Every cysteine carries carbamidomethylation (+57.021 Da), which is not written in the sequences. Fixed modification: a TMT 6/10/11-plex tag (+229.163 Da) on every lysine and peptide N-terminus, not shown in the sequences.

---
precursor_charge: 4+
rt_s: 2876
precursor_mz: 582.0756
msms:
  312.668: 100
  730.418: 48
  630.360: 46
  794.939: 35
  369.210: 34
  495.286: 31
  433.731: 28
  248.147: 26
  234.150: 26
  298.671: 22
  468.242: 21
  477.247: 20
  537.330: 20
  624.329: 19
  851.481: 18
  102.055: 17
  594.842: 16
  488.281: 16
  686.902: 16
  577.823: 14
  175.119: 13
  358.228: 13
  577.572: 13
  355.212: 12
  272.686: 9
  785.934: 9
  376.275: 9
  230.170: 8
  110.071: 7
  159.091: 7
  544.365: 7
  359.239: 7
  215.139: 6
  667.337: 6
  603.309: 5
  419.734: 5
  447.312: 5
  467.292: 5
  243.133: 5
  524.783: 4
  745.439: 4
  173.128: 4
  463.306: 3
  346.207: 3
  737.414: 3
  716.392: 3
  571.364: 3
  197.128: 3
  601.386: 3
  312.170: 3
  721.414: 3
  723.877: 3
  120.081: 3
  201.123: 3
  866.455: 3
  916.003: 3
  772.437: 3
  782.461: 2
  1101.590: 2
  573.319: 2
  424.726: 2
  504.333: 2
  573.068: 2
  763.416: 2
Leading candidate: QHELESLADKLDEALR
How sure: 99%
Could also be: none close
Molecular formula: C95[13C]8H171N25[15N]2O33
Theoretical neutral mass: 2324.2742 Da
Mass error: -0.4 ppm
Intensity explained: 81%
Neutral mass: 2324.273 Da
Residues the ladder does not order: A14-L15
Peak assignments: 102.055 = immonium E, 110.071 = immonium H, 173.128 = int SL-CO, 175.119 = y1, 201.123 = int SL, 215.139 = int EL-CO, 230.170 = whole tag, 243.133 = int EL, 248.147 = b2(2+), 312.668 = b3(2+), 358.228 = b1, 359.239 = y3, 369.210 = b4(2+), 424.726 = b5-H2O(2+), 433.731 = b5(2+), 467.292 = a2, 468.242 = b6-H2O(2+), 477.247 = b6(2+), 488.281 = y4, 495.286 = b2, 524.783 = b7-H2O(2+), 537.330 = y7(2+), 577.572 = prec-H2O(4+), 577.823 = prec-NH3(4+), 594.842 = y8(2+), 603.309 = y5, 624.329 = b3, 630.360 = y9(2+), 686.902 = y10(2+), 716.392 = y6, 721.414 = y11-H2O(2+), 730.418 = y11(2+), 737.414 = b4, 785.934 = y12-H2O(2+), 794.939 = y12(2+), 851.481 = y13(2+), 866.455 = b5, 916.003 = y14(2+)

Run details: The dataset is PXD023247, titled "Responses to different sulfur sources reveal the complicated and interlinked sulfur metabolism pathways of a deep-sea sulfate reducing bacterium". Sample from Oceanidesulfovibrio marinus. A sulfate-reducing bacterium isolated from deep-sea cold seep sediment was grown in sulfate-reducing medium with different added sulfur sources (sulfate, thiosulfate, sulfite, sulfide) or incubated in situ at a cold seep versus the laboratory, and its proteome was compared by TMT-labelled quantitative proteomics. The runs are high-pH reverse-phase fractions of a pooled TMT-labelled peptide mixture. Sample conditions: run type: fraction series; strain: CS1; material: cells. Protein digestion was performed with trypsin. Fragment spectra were generated by HCD and measured on Q Exactive Plus.